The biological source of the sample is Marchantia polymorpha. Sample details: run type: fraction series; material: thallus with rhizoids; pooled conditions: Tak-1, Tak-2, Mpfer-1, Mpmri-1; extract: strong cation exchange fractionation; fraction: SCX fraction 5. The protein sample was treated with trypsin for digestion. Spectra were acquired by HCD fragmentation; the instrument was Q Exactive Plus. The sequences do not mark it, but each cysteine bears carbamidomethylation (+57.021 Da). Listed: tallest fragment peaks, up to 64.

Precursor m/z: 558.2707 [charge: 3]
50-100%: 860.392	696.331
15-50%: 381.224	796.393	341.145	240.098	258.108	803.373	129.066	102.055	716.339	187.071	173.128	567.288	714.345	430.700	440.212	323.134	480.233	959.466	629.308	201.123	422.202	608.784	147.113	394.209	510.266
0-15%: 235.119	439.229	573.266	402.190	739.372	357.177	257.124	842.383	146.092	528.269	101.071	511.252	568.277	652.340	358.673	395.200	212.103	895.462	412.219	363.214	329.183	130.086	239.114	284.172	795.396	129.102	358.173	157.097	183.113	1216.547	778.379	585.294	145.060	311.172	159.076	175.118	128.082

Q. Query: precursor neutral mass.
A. The value is 1671.790 Da, the product of (m/z − 1.00728) and 3.

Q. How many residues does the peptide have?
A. Length: 16 residues.

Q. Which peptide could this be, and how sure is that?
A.
1. QQTVAGEVGSSTM[Oxidation]PHK	0.99

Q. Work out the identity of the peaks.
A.
860.392 → y8
696.331 → b7-H2O
381.224 → y3
796.393 → b8-NH3
341.145 → b3-NH3
240.098 → b2-NH3
258.108 → internal AGE
803.373 → y7
129.066 → internal AG
102.055 → imm E
716.339 → y6
187.071 → internal GE
173.128 → internal TV-CO
567.288 → b6-H2O
714.345 → b7
430.700 → y8++
440.212 → b4-NH3
480.233 → y9++
959.466 → y9
629.308 → y5
201.123 → internal TV
608.784 → y12++
147.113 → y1
510.266 → b5-H2O
235.119 → internal PH
439.229 → b4-H2O
573.266 → y11++
402.190 → y7++
739.372 → y7-CH4SO
357.177 → internal VAGE
257.124 → b2
842.383 → y8-H2O
101.071 → a1
511.252 → b5-NH3
568.277 → b6-NH3
652.340 → y6-CH4SO
358.673 → y6++
895.462 → y9-CH4SO
363.214 → y3-H2O
329.183 → internal QTV
130.086 → y1-NH3
239.114 → b2-H2O
284.172 → y2
795.396 → b8-H2O
129.102 → y1-H2O
358.173 → b3
157.097 → internal VG
183.113 → internal TV-H2O
585.294 → b6
145.060 → internal GS
311.172 → internal QTV-H2O
159.076 → internal GE-CO

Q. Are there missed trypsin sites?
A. Missed sites: 0.

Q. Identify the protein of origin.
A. Adenylosuccinate lyase (AXG93_2752s1670, A0A176VV32), residues 381 to 396.